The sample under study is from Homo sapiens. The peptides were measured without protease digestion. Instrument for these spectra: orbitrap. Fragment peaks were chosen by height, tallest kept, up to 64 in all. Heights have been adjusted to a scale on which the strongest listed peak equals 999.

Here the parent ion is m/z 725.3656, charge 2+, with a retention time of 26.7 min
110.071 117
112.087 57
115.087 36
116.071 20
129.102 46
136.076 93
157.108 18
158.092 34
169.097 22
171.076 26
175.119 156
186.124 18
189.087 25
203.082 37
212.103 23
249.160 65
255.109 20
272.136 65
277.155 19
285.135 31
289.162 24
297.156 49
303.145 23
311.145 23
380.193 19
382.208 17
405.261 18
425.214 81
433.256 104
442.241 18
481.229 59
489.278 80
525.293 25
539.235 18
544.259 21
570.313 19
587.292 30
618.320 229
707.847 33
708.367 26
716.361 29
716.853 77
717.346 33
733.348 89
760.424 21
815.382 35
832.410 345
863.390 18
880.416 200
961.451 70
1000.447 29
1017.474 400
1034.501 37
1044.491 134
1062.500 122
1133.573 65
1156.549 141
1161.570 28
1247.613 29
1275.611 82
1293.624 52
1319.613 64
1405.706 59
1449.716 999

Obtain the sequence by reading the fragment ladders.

The precursor appears at m/z 725.3656 with charge 2+; its neutral mass is 1448.717 Da.

Series: y; read from: C-terminus; start: water plus a proton (19.018):
y1 175.119: +156.101 = R
y2 289.162: +114.043 = N
y4 489.278: +200.116 = a gap that fits L/I + S, or T + V (order open)
y5 618.320: +129.042 = E
y6 733.348: +115.028 = D
y7 880.416: +147.068 = F
y8 1017.474: +137.058 = H
Spacing between the final y ion and MH+: 432.25 = a gap that this step does not resolve

Series: b; read from: N-terminus; start: a proton (1.007):
b2 277.155: +276.148 = a gap that fits L/I + Y (order open)
b3 433.256: +156.101 = R
b4 570.313: +137.057 = H
b6 832.410: +262.097 = a gap that fits D + F, or M + M (order open)
b7 961.451: +129.041 = E
b8 1062.500: +101.049 = T
b9 1161.570: +99.070 = V
b10 1275.611: +114.041 = N
Taking water and the last b ion from MH+ leaves 156.10 = R

Together the steps give {276.148}RHFDETVNR, with each open stretch written as its mass.

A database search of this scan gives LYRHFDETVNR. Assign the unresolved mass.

The gap of 276.148 is LY, calculated 276.147.
Calculated mass 1448.716 Da; observed 1448.717 Da.

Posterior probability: 99%
What each peak is:
immonium H	110.07
immonium R-NH3	112.09
immonium Y	136.08
y1-H2O	157.11
y1-NH3	158.09
y1	175.12
a2	249.16
y2-NH3	272.14
b2	277.16
internal HF	285.14
y2	289.16
a3	405.26
b3	433.26
b7²⁺	481.23
y4	489.28
b4	570.31
y9²⁺	587.29
y5	618.32
precursor-H2O²⁺	716.36
precursor-NH3²⁺	716.85
y6	733.35
b6-NH3	815.38
b6	832.41
y7-NH3	863.39
y7	880.42
b7	961.45
y8-NH3	1000.45
y8	1017.47
a8	1034.50
b8-H2O	1044.49
b8	1062.50
a9	1133.57
y9-NH3	1156.55
b9	1161.57
a10	1247.61
b10	1275.61
y10-NH3	1319.61
precursor	1449.72